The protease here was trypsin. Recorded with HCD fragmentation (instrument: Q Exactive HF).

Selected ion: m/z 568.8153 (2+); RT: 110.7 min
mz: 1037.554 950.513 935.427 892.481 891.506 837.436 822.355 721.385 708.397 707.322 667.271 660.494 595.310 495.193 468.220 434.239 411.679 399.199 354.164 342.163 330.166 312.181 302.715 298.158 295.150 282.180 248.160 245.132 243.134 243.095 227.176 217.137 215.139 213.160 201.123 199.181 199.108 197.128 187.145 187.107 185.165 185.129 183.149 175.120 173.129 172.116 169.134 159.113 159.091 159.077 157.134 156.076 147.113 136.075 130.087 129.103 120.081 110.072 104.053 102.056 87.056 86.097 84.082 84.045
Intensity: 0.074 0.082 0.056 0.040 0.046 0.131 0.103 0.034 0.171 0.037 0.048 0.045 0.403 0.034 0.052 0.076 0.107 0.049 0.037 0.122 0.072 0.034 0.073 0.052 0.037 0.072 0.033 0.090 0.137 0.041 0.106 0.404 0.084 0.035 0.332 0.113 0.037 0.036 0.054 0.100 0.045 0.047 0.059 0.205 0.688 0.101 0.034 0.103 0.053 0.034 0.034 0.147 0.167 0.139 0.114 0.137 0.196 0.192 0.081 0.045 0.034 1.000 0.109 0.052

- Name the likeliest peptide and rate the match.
  #1 VSLELPWHR (confident, 99%)

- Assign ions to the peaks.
  175.120 y(1)+, 312.181 y(2)+, 595.310 y(4)+, 298.158 y(4)++, 708.397 y(5)+, 837.436 y(6)+, 950.513 y(7)+, 1037.554 y(8)+, 187.107 b(2)+, 295.150 y(2)-NH3+, 282.180 b(3)-H2O+, 159.113 a(2)+, 330.166 int. SLE, 84.045 Imm-E-H2O, 86.097 Imm-L/I, 102.056 Imm-E, 110.072 Imm-H, 159.091 Imm-W

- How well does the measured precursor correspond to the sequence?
  The deviation from the calculated m/z of 568.8142 is +2.0 ppm.